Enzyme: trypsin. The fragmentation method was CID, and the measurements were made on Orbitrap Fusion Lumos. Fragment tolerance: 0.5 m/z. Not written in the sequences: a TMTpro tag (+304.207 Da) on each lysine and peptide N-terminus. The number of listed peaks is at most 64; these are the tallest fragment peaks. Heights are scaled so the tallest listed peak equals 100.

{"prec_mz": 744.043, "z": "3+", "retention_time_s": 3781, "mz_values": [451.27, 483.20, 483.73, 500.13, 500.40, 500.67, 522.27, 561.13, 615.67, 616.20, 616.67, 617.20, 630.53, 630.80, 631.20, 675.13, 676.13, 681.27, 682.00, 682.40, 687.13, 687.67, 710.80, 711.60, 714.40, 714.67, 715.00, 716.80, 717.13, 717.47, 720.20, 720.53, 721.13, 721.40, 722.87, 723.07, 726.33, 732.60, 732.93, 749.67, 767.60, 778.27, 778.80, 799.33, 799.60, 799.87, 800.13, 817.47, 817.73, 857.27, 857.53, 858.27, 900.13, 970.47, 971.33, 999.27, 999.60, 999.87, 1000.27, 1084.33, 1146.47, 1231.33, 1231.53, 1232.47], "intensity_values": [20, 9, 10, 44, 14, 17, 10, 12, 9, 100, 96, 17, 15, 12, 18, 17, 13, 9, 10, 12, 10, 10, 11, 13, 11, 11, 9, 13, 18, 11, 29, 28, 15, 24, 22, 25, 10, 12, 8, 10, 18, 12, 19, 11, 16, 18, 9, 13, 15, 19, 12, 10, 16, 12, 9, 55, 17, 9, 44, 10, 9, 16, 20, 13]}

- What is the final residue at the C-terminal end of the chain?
  R, arginine.

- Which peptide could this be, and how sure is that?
  FYEILNM(+15.99)PNLNEEQR (confidence 99%)

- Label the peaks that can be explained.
  y8^2 (500.13); y4 (561.13); b7^2 (616.20); y10^2 (630.53); y5 (675.13); y11^2 (687.13); b10^2 (778.27); b4 (857.27); b12^2 (900.13); b5 (970.47); b5 isotope (971.33); y8 (999.27); b6 (1084.33); y9 (1146.47); b7 (1231.53); b7 isotope (1232.47)

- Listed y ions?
  y4, y5, y8, y9, y10 and y11.